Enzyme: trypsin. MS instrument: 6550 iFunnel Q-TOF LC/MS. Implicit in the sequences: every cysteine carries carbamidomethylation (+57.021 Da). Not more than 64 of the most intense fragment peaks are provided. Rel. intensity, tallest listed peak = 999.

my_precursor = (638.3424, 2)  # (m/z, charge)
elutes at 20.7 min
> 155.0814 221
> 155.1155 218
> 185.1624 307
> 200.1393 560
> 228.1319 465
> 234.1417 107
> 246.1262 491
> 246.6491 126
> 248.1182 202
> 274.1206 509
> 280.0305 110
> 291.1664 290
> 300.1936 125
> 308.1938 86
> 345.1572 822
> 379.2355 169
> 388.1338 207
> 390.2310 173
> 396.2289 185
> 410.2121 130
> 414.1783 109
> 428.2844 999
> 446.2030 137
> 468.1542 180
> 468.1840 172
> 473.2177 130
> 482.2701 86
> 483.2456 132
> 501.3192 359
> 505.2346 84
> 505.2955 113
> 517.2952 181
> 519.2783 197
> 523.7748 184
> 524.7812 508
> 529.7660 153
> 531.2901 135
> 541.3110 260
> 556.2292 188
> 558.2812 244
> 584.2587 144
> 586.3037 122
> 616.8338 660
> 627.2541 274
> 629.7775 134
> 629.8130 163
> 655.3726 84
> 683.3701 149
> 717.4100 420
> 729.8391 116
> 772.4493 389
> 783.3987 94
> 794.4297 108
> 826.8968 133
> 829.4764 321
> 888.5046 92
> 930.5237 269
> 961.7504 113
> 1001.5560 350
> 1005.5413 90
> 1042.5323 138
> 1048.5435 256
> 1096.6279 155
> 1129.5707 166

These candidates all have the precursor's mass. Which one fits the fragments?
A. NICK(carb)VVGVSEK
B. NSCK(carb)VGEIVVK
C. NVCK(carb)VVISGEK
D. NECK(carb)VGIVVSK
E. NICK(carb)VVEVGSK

NICK(carb)VVEVGSK (E). How many b and y ions does each candidate match? 7 for A, 2 for B, 1 for C, 3 for D and 11 for E.

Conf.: 90%
Assignments:
200.1393,a2+
228.1319,b2+
234.1417,y2+
291.1664,y3+
390.2310,y4+
519.2783,y5+
524.7812,y9++
717.4100,y7+
888.5046,y8+
1042.5323,b9+
1048.5435,y9+
1129.5707,b10+